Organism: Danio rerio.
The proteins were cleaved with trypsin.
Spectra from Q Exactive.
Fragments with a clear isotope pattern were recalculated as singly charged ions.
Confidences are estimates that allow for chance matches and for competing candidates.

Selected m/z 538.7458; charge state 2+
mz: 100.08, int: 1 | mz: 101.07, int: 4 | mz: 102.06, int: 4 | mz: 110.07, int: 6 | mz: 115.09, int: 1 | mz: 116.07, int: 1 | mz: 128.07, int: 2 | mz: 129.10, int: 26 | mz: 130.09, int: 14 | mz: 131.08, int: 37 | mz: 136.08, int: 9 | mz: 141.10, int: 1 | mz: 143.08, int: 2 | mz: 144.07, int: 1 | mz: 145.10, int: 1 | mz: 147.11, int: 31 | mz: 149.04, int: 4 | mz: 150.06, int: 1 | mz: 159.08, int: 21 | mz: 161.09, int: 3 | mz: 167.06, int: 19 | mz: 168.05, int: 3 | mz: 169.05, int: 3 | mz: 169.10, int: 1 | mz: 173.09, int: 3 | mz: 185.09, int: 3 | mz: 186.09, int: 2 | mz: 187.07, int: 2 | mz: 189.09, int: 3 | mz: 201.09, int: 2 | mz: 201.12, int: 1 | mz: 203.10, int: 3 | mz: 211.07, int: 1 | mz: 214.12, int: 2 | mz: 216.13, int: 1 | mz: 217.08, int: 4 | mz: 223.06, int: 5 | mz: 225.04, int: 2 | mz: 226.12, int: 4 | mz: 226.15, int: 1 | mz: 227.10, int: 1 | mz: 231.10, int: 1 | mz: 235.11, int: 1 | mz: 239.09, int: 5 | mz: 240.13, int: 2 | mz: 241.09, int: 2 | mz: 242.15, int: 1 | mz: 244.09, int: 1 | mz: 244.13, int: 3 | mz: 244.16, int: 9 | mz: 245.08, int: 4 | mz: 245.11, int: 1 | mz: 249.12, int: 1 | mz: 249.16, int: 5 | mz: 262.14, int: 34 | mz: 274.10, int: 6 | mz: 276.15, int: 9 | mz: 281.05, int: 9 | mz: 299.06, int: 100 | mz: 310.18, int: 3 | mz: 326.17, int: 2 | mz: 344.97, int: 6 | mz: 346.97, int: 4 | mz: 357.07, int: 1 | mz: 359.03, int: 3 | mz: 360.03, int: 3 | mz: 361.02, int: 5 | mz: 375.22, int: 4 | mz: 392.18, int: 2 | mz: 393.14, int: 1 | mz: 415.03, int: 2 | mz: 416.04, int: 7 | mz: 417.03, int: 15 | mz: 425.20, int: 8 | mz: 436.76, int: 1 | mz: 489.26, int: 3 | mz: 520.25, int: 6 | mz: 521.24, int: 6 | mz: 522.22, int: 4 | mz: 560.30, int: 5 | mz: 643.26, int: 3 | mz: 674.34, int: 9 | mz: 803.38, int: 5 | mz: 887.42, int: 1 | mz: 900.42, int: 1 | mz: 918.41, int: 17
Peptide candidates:
1. SADENANVEK: 0.99
Modified residues: none | Chemical formula: C42H69N13O20 | Precursor error: -1.1 ppm | Share of listed intensity explained: 34% | Protein: Death-associated protein-like 1 homolog (dap1b, Q9I9N0) | Species: Danio rerio | Order not fixed by the main ion series: S1-A2
Annotation:
* 102.06 = imm(E)
* 129.10 = y1-H2O
* 130.09 = y1-NH3
* 131.08 = a2
* 147.11 = y1
* 159.08 = b2
* 274.10 = b3
* 276.15 = y2
* 375.22 = y3
* 489.26 = y4
* 560.30 = y5
* 674.34 = y6
* 803.38 = y7
* 918.41 = y8